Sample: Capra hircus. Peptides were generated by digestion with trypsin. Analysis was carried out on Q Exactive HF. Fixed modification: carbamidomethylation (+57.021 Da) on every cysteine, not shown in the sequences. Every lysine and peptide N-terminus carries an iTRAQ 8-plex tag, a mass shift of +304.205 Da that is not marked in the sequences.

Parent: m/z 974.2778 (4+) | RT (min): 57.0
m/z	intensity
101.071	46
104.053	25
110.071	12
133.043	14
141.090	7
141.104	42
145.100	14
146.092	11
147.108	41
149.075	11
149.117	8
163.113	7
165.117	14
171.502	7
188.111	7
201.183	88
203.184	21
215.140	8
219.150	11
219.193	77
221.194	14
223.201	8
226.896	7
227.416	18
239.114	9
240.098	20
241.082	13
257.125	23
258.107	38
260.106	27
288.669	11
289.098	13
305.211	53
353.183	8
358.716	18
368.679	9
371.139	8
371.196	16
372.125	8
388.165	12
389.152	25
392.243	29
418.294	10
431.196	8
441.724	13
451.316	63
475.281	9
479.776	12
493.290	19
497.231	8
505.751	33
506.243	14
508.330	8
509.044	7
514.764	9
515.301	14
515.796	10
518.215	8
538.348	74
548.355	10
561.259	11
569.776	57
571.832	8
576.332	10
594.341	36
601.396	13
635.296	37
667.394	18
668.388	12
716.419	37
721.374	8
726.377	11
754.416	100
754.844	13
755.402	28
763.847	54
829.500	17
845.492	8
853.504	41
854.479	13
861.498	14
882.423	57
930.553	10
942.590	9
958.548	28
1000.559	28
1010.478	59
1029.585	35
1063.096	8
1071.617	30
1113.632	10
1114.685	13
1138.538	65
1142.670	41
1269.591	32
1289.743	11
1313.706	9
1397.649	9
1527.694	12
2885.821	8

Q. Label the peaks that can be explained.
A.
451.316,y1 +K
538.348,y2 +S
667.394,y3 +E
754.416,y4 +S
853.504,y5 +V
1000.559,y6 +F
1113.632,y7 +L
1313.706,y9 +EA
1071.617,y14^2
392.243,b1 +S
493.290,b2 +T
594.341,b3 +T
882.423,b5 +CQ
1010.478,b6 +Q
1138.538,b7 +Q
1269.591,b8 +M
1397.649,b9 +Q
1063.096,y14-17^2
475.281,b2-18
576.332,b3-18
388.165,QQM internal
601.396,PAK internal
716.419,PAKD internal
829.500,PAKDI internal
958.548,PAKDIE internal
101.071,imm Q
104.053,imm M
133.043,imm C(cam)
305.211,cleaved tag

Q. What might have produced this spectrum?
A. STTCQQQMQELLPAKDIEALFVSESK
Certainty: 99%